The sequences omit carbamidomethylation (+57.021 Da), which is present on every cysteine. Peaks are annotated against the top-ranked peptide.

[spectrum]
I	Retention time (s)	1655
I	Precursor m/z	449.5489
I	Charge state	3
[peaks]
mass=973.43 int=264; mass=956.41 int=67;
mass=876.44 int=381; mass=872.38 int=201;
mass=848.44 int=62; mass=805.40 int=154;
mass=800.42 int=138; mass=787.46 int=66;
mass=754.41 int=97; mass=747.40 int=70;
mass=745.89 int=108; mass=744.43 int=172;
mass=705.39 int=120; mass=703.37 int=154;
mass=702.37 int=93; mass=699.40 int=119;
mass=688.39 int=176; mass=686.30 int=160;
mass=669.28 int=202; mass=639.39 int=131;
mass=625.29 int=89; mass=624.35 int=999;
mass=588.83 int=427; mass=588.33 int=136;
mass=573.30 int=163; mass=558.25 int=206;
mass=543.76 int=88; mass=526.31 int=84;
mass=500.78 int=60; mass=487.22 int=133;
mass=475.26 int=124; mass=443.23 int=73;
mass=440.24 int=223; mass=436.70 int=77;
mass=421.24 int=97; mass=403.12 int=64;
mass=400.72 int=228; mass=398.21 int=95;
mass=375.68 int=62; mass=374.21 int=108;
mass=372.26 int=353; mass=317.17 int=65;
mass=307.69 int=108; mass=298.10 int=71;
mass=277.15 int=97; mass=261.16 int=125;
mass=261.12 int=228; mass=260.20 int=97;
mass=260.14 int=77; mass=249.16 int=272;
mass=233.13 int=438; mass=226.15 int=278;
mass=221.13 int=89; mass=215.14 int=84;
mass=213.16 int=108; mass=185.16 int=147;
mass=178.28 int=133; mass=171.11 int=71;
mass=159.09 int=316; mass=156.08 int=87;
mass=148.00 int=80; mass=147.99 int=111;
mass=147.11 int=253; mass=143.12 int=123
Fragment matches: 147.11 [y1], 261.16 [y2], 398.21 [y3], 558.25 [y4], 686.30 [y5], 872.38 [y6], 436.70 [y6++], 973.43 [y7], 487.22 [y7++], 543.76 [y8++], 625.29 [y9++], 261.12 [b2], 374.21 [b3], 475.26 [b4], 669.28 [y5-NH3], 956.41 [y7-NH3], 233.13 [a2], 159.09 [Imm-W]
Assignment: PYLTWQCHNK
Confidence in the match: 99%
Also possible: none
Chemical formula: C61H87N17O16S; Theoretical neutral mass: 1345.6237 Da; Intensity explained: 31%; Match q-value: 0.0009

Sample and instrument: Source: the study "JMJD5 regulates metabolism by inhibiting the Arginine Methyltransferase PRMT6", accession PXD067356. Organisms in this study: Homo sapiens and Mus musculus. Experimental condition: genotype: JMJD5 catalytically dead mutant. Cleavage enzyme: trypsin. Setup: Orbitrap Fusion Lumos, HCD.